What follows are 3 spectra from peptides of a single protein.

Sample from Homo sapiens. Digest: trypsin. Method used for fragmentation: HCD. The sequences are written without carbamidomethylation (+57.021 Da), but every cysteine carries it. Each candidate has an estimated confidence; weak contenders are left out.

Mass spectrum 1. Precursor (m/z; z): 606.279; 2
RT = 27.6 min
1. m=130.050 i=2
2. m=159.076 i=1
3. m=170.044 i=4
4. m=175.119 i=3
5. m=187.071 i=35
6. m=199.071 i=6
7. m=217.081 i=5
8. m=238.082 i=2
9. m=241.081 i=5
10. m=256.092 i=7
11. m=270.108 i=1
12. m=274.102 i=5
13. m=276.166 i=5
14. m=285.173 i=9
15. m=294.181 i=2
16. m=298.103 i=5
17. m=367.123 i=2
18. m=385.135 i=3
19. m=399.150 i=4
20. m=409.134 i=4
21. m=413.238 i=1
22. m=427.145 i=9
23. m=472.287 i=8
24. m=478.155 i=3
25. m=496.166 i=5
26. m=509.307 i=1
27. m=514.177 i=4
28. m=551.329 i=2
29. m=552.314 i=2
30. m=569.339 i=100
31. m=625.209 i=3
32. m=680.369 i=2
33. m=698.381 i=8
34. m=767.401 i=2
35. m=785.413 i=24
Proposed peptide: (pyro)-QEGESEPPVTR - 0.99
Fragment matches:
175.119: y1 +R
276.166: y2 +T
472.287: y4 +PV
569.339: y5 +P
285.173: y5^2
698.381: y6 +E
785.413: y7 +S
241.081: b2 +(pyro)-QE
298.103: b3 +G
427.145: b4 +E
514.177: b5 +S
551.329: y5-H2O
552.314: y5-NH3
680.369: y6-H2O
767.401: y7-H2O
409.134: b4-H2O
496.166: b5-H2O
625.209: b6-H2O
270.108: a3
399.150: a4
159.076: int EG-CO
187.071: int EG
199.071: int ES-H2O
217.081: int ES
256.092: int GES-H2O
274.102: int GES
294.181: int PPV

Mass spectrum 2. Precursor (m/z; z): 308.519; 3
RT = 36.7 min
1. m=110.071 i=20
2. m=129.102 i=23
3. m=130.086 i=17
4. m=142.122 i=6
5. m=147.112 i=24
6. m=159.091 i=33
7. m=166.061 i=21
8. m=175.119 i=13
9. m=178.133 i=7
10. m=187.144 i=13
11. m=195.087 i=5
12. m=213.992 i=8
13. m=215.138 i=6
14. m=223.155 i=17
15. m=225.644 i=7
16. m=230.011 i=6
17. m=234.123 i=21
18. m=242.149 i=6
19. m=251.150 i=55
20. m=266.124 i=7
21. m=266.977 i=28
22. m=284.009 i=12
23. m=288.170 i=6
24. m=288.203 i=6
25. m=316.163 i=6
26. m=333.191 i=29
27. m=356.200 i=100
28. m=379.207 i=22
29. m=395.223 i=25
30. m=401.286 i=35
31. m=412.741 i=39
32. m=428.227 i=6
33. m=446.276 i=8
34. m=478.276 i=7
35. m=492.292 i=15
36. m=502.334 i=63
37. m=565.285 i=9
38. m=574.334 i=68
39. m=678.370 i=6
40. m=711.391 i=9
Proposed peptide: VLHGALWK - 0.99
Fragment matches:
147.112: y1 +K
333.191: y2 +W
446.276: y3 +L
574.334: y5 +GA
711.391: y6 +H
356.200: y6^2
412.741: y7^2 +L
478.276: b5
129.102: y1-H2O
130.086: y1-NH3
316.163: y2-NH3
195.087: int HG
223.155: int LH-CO
242.149: int GAL
251.150: int LH
266.124: int HGA
379.207: int LHGA
428.227: int GALW
110.071: Imm-H
159.091: Imm-W

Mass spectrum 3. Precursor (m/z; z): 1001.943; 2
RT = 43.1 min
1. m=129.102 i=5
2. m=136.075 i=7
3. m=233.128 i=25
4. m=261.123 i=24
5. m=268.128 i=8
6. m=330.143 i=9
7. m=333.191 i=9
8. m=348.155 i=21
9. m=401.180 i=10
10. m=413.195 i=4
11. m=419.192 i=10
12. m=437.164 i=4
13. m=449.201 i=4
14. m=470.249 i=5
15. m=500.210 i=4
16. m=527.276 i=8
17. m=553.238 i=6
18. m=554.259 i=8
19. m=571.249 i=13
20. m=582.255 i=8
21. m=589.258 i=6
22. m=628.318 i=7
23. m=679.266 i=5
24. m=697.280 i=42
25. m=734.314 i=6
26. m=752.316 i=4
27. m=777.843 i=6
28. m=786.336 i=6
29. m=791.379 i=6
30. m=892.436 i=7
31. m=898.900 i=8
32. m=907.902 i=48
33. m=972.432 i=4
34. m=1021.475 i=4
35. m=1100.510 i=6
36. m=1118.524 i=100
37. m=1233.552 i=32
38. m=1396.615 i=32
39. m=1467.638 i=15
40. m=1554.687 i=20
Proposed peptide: STPYSAYDPETYTGHWK - 0.99
Fragment matches:
333.191: y2 +WK
470.249: y3 +H
527.276: y4 +G
628.318: y5 +T
791.379: y6 +Y
892.436: y7 +T
1021.475: y8 +E
1118.524: y9 +P
1233.552: y10 +D
1396.615: y11 +Y
1467.638: y12 +A
1554.687: y13 +S
777.843: y13^2
907.902: y15^2 +PY
449.201: b4
129.102: y1-H2O
1100.510: y9-H2O
898.900: y15-H2O^2
268.128: b3-H2O
589.258: b6-H2O
752.316: b7-H2O
233.128: int PY-CO
261.123: int PY
330.143: int PYS-H2O
348.155: int PYS
419.192: int PYSA
437.164: int SAYD
582.255: int PYSAY
697.280: int PYSAYD
136.075: Imm-Y

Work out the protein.
tRNA (uracil-5-)-methyltransferase homolog A (TRMT2A, Q8IZ69).

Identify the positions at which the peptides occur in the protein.
VLHGALWK (128-135), QEGESEPPVTR (157-167), STPYSAYDPETYTGHWK (298-314).

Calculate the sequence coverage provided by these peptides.
36 out of 625 residues (6%).